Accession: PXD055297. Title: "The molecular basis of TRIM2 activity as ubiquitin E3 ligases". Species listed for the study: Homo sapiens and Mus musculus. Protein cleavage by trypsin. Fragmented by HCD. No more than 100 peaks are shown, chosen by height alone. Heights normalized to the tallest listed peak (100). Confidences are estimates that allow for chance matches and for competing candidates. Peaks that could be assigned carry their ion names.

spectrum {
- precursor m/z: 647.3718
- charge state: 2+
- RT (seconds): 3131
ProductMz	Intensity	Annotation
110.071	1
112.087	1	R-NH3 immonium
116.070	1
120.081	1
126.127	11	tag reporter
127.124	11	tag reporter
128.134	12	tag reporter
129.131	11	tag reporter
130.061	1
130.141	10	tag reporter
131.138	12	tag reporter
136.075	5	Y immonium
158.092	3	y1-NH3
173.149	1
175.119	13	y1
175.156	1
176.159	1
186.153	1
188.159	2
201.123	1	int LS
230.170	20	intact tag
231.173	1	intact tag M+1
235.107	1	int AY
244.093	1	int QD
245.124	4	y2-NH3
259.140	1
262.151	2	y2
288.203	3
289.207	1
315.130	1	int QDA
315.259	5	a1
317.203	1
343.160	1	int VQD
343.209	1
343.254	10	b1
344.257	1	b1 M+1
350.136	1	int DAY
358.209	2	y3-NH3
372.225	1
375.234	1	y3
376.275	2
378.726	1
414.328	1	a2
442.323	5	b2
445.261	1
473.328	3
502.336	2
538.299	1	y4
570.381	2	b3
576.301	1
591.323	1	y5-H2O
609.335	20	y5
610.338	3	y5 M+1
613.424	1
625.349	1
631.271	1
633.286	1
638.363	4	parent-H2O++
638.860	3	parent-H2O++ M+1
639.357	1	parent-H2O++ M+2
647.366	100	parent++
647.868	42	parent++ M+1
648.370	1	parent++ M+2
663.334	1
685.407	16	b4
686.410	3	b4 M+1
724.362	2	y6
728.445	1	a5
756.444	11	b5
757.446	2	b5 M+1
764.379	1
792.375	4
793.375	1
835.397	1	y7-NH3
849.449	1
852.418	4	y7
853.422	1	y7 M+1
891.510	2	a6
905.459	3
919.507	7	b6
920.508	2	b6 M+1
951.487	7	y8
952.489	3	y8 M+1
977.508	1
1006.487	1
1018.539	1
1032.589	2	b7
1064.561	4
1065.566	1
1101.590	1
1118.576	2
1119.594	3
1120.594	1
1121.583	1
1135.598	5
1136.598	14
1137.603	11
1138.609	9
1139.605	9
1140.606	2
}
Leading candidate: [+229.1629]-LVQDAYLSR
Certainty: very high, 99%
Mods: a TMT 6/10/11-plex tag on the N-terminus
Elemental formula: C55[13C]4H97N14[15N]O17
Monoisotopic mass: 1292.7291 Da
Mass error: -0.1 ppm
Explained intensity: 78%
Backbone bonds with an ion: 8 of 8
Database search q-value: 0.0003